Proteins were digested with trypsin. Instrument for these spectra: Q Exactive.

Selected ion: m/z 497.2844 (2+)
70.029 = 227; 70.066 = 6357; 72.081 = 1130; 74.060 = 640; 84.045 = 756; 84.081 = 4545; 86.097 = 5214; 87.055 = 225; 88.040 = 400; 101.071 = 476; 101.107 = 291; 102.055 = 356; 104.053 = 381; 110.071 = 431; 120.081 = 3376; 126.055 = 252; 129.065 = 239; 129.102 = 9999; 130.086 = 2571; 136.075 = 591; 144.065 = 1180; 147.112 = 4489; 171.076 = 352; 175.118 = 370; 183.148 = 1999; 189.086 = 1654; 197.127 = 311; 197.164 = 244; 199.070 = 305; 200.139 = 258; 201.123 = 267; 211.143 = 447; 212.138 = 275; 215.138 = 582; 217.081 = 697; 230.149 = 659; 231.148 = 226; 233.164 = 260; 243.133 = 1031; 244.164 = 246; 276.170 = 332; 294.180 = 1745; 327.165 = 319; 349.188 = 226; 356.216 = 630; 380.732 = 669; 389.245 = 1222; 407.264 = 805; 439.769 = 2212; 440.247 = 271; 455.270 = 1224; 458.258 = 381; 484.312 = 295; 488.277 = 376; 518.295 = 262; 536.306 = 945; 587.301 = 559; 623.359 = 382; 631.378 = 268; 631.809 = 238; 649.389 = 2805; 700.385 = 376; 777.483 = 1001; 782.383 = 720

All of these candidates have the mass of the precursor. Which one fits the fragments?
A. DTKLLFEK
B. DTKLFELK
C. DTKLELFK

Pick C, DTKLELFK. In terms of matched b and y ions, the counts are 8 for A, 8 for B and 12 for C.

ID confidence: very strong
Assignments:
| m/z | ion |
|---|---|
| 74.060 | immonium T |
| 84.045 | immonium E-H2O |
| 84.081 | immonium K-NH3 |
| 86.097 | immonium L/I |
| 88.040 | a1 |
| 101.107 | immonium K |
| 102.055 | immonium E |
| 120.081 | immonium F |
| 129.102 | y1-H2O |
| 130.086 | y1-NH3 |
| 147.112 | y1 |
| 189.086 | a2 |
| 199.070 | b2-H2O |
| 212.138 | int TK-H2O |
| 215.138 | int LE-CO |
| 217.081 | b2 |
| 230.149 | int TK |
| 243.133 | int LE |
| 276.170 | y2-H2O |
| 294.180 | y2 |
| 327.165 | b3-H2O |
| 356.216 | int LEL |
| 380.732 | y6-NH3^2 |
| 389.245 | y6^2 |
| 407.264 | y3 |
| 439.769 | y7^2 |
| 440.247 | b4-H2O |
| 458.258 | b4 |
| 484.312 | int KLEL |
| 488.277 | prec-H2O^2 |
| 518.295 | y4-H2O |
| 536.306 | y4 |
| 587.301 | b5 |
| 631.378 | y5-H2O |
| 649.389 | y5 |
| 700.385 | b6 |
| 777.483 | y6 |